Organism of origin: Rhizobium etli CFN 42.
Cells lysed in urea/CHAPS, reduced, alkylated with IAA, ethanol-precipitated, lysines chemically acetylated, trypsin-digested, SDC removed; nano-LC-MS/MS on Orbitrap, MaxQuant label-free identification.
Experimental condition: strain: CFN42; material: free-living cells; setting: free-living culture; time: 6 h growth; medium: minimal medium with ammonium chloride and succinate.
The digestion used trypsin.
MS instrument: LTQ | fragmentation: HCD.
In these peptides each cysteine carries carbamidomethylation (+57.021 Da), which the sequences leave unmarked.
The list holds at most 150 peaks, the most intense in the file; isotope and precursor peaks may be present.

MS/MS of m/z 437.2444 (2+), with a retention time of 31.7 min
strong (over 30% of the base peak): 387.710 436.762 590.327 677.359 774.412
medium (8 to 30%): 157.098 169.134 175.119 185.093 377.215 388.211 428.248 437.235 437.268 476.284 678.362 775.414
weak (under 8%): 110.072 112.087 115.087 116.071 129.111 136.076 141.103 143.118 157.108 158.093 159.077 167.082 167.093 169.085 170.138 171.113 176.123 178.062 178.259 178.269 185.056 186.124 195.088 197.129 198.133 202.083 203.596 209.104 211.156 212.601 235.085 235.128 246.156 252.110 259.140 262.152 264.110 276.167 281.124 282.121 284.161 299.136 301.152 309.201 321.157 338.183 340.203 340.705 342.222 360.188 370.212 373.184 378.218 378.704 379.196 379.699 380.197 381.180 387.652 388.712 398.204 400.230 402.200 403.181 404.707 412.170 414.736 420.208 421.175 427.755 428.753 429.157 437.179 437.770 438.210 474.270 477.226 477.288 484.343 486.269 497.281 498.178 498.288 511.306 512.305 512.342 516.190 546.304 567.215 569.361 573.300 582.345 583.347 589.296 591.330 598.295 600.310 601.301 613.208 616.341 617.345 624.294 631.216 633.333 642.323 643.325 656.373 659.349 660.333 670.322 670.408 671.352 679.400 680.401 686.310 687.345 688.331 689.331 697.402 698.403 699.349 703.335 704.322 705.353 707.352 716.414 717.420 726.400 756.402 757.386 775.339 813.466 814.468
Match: VPSNVTTR 99%
Mods: none | Chemical formula: C36H64N12O13 | Mass error: +3.0 ppm | Backbone bonds with an ion: 7 of 7 | From protein: HTH-type transcriptional regulator TtuA (RHE_PF00332, Q2JYW4) | Residues: 28-35 | Species: Rhizobium etli | Measured neutral mass: 872.474 Da | Order not fixed by the main ion series: none
Fragment matches: 175.12 (y1), 276.17 (y2), 377.22 (y3), 476.28 (y4), 590.33 (y5), 677.36 (y6), 774.41 (y7), 387.71 (y7^2+), 197.13 (b2), 284.16 (b3), 398.20 (b4), 157.11 (y1-18), 158.09 (y1-17), 259.14 (y2-17), 360.19 (y3-17), 573.30 (y5-17), 659.35 (y6-18), 660.33 (y6-17), 756.40 (y7-18), 757.39 (y7-17), 378.70 (y7-18^2+), 379.20 (y7-17^2+), 381.18 (b4-17), 169.13 (a2), 370.21 (a4), 157.10 (int(PS-28)), 167.08 (int(PS-18)), 185.09 (int(PS)), 202.08 (int(SN)), 281.12 (int(PSN-18)), 299.14 (int(PSN)), 301.15 (int(SNV)), 402.20 (int(SNVT)), 112.09 (immonium R-17), 170.14 (a2 13C), 176.12 (y1 13C), 198.13 (b2 13C), 378.22 (y3 13C), 379.70 (y7-17^2+ 13C), 380.20 (y7-17^2+ 13C2), 388.21 (y7^2+ 13C), 388.71 (y7^2+ 13C2), 477.29 (y4 13C), 591.33 (y5 13C), 678.36 (y6 13C), 775.41 (y7 13C)